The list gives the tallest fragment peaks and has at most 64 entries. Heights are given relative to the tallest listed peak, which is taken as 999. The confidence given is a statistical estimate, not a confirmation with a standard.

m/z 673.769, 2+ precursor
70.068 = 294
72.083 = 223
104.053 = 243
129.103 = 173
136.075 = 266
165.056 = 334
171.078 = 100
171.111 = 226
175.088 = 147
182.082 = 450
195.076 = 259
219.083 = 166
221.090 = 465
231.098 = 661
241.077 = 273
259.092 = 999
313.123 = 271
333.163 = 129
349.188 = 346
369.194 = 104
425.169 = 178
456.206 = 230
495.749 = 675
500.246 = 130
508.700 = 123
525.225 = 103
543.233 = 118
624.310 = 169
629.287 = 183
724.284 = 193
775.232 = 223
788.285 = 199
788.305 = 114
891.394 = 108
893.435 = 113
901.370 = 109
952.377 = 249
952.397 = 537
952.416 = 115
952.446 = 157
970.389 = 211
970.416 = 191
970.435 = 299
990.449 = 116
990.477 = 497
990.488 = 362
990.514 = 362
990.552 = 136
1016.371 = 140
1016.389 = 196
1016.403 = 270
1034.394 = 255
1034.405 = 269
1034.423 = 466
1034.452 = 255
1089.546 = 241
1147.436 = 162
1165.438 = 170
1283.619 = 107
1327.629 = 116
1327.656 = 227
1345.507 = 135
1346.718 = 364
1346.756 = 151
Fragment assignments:
immonium M: 104.053
immonium Y: 136.075
y1: 182.082
a2: 231.098
b2: 259.092
y2: 313.123
int. RDLD: 500.246
b8-18^2: 508.700
b6-18: 788.285
b7-18: 901.370
b8-64: 970.416
b8-18: 1016.403
b8: 1034.405
b9-18: 1147.436
b9: 1165.438
Peptide call: EEM(ox)ERDLDMY
How sure: strong
Formula: C54H83N13O23S2
Share of listed intensity explained: 28%
Bond coverage: 3 of 9
Protein's organism: Homo sapiens
Precursor neutral mass: 1345.523 Da

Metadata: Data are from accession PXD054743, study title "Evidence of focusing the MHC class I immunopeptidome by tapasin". Organism of origin: Homo sapiens. The study asks whether the peptide-editing chaperone tapasin focuses the MHC class I peptide repertoire toward high-affinity ligands. MHC class I peptides were eluted from 721.220 cells engineered to express tapasin and one of three closely related allomorphs: HLA-B*44:02 (tapasin dependent), HLA-B*44:05 (tapasin independent) or HLA-B*44:05 W147A (tapasin dependent). The peptides of each line were fractionated into pools and analysed by mass spectrometry. The sample: strain: LCL 721.220; material: B-lymphoblast cell line; genotype: HLA-B*44:02 with tapasin; extract: MHC class I immunoaffinity purified peptides, acid eluted; fraction: 5. Proteolytic digestion was not part of the sample preparation. Analysis was carried out on TripleTOF 5600.